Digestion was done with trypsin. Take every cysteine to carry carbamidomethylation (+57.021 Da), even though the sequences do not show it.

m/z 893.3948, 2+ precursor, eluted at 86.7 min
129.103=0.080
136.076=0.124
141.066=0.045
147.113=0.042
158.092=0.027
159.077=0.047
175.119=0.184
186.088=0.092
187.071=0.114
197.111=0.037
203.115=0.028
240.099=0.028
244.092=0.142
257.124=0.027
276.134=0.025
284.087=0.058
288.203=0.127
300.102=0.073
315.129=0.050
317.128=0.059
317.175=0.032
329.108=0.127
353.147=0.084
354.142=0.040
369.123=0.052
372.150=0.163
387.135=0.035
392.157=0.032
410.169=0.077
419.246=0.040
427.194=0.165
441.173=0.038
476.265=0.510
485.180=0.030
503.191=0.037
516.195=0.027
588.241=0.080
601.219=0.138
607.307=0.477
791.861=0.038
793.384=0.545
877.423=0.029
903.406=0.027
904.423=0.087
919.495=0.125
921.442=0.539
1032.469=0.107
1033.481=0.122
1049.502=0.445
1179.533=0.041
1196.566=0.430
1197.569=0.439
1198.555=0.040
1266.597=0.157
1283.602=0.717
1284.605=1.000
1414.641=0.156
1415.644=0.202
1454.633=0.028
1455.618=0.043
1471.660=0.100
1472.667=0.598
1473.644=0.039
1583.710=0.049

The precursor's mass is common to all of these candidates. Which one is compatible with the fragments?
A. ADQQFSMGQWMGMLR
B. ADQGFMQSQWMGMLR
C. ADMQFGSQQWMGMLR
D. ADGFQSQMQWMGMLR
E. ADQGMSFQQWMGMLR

The answer is ADQGMSFQQWMGMLR, option E. Totals of matched b and y ions: 10 for A, 12 for B, 9 for C, 9 for D and 16 for E.

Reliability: almost certain, 99%
Peak identities:
* 158.092 = y1-NH3
* 159.077 = a2
* 175.119 = y1
* 186.088 = int(QG)
* 187.071 = b2
* 244.092 = int(DQ)
* 257.124 = int(QQ)
* 276.134 = int(FQ)
* 288.203 = y2
* 315.129 = b3
* 317.128 = int(QGM)
* 354.142 = b4-H2O
* 372.150 = b4
* 419.246 = y3
* 476.265 = y4
* 485.180 = b5-H2O
* 503.191 = b5
* 607.307 = y5
* 793.384 = y6
* 904.423 = y7-NH3
* 921.442 = y7
* 1032.469 = y8-NH3
* 1049.502 = y8
* 1179.533 = y9-NH3
* 1196.566 = y9
* 1197.569 = y9 iso1
* 1283.602 = y10
* 1284.605 = y10 iso1
* 1414.641 = y11
* 1415.644 = y11 iso1
* 1454.633 = y12-NH3
* 1471.660 = y12